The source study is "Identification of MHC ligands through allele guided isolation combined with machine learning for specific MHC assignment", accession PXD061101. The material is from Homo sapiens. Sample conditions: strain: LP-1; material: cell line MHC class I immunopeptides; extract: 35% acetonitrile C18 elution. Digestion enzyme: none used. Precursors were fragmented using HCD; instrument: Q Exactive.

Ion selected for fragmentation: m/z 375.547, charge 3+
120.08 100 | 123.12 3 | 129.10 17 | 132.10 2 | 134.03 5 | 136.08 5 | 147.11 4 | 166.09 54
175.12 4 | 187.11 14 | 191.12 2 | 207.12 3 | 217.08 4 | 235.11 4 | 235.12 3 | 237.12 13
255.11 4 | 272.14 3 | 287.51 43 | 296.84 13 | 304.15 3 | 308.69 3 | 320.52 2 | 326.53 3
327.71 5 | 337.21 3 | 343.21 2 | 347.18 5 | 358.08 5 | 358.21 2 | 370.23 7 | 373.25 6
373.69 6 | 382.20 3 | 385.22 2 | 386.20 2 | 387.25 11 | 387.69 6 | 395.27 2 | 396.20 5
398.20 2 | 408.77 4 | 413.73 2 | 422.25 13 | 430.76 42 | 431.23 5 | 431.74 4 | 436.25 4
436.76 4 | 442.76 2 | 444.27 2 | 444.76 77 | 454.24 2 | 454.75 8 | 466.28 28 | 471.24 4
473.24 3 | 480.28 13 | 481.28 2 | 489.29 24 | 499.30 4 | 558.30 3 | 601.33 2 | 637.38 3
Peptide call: DRLLRPHAF (95%)
Modifications: none
Calculated mass: 1123.6251 Da
Intensity explained: 46%
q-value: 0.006
Source protein: Nuclear factor of activated T-cells, cytoplasmic 1 (NFATC1, O95644)
Location: 483-491
Assigned peaks: 120.08 -> immonium F, 444.76 -> b7++, 166.09 -> y1, 237.12 -> y2, 480.28 -> b8++, 327.71 -> b5++, 436.25 -> b7-NH3++, 255.11 -> b2-NH3, 471.24 -> y4, 207.12 -> int PH-CO, 235.12 -> int PH, 272.14 -> b2, 337.21 -> y8+++, 637.38 -> b5-NH3, 481.28 -> b4-NH3, 385.22 -> b3